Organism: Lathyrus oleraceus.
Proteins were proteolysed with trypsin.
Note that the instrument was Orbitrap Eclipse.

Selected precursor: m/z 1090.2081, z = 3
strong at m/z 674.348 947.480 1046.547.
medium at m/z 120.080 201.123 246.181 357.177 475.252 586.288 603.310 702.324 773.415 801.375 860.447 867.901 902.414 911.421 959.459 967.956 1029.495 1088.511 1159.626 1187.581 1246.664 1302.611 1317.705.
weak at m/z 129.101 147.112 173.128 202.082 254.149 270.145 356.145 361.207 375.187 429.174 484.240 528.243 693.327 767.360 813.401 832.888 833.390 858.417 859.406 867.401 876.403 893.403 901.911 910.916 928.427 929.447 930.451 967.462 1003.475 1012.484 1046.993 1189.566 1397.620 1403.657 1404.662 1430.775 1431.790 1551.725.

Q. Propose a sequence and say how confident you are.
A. LSSSPEEKTEVDTFNSSLASLVSSVAQNDVK
How sure: 0.99
Other possibilities: none

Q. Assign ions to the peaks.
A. 147.112 is y1, 246.181 is y2, 361.207 is y3, 475.252 is y4, 603.310 is y5, 674.348 is y6, 773.415 is y7, 860.447 is y8, 947.480 is y9, 1046.547 is y10, 1159.626 is y11, 1246.664 is y12, 1317.705 is y13, 1430.775 is y14, 201.123 is b2, 375.187 is b4, 858.417 is b8, 959.459 is b9, 1088.511 is b10, 1187.581 is b11, 1302.611 is b12, 1403.657 is b13, 702.324 is b13++, 832.888 is b15++, 876.403 is b16++, 129.101 is y1-H2O, 586.288 is y5-NH3, 930.451 is y9-NH3, 270.145 is b3-H2O, 357.177 is b4-H2O, 693.327 is b13-H2O++, 767.360 is b14-NH3++, 867.401 is b16-H2O++, 867.901 is b16-NH3++, 910.916 is b17-H2O++, 967.462 is b18-H2O++, 967.956 is b18-NH3++, 1003.475 is b19-NH3++, 1046.993 is b20-NH3++, 173.128 is a2, 202.082 is internal NS, 356.145 is internal PEE, 429.174 is internal AQND, 484.240 is internal PEEK, 120.080 is imm F, 833.390 is b15++ 13C, 911.421 is b17-H2O++ 13C, 1404.662 is b13 13C, 1431.790 is y14 13C

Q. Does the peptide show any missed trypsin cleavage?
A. n = 1; after K8.

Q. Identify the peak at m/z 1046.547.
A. The peak at m/z 1046.547 belongs to y10, i.e. the last 10 residues (VSSVAQNDVK), charge 1+.

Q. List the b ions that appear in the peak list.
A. b2, b4, b8, b9, b10, b11, b12, b13, b15 and b16.

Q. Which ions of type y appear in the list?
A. y1, y2, y3, y4, y5, y6, y7, y8, y9, y10, y11, y12, y13 and y14.